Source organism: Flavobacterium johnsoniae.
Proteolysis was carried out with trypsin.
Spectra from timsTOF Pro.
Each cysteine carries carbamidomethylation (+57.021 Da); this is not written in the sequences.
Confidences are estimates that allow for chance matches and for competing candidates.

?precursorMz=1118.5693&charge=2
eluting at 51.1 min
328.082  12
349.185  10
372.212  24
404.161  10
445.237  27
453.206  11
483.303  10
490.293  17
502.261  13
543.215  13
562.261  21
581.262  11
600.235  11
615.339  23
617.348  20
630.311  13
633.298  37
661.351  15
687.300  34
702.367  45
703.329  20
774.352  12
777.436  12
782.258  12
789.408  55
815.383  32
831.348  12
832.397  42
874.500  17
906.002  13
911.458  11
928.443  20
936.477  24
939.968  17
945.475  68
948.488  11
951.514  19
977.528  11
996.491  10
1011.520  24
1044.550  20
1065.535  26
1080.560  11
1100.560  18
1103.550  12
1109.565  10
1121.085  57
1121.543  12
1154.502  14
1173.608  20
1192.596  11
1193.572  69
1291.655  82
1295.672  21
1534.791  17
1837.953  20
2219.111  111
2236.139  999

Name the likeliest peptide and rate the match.
GNNLYAAQIVQQFSSLGGPGSK (confidence 0.99)

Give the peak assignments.
y5 = 445.237; y6 +G = 502.261; y7 +L = 615.339; y8 +S = 702.367; y9 +S = 789.408; y10 +F = 936.477; y12 +QQ = 1192.596; y13 +V = 1291.655; y18 = 1837.953; b5 = 562.261; b6 +A = 633.298; b8 +AQ = 832.397; b9 +I = 945.475; b10 +V = 1044.550; b14 = 1534.791; b7-NH3 = 687.300; b8-NH3 = 815.383; b9-NH3 = 928.443; precursor-H2O(2+) = 1109.565; precursor = 2236.139

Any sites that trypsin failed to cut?
None were missed.

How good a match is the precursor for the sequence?
The theoretical value, m/z 1118.5715, yields a relative error of -1.9 ppm.

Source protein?
Starch-binding associating with outer membrane (SAMN05444388_12127, A0A1M5VYZ5), residues 62 to 83 (other genes whose proteins hold it: 1).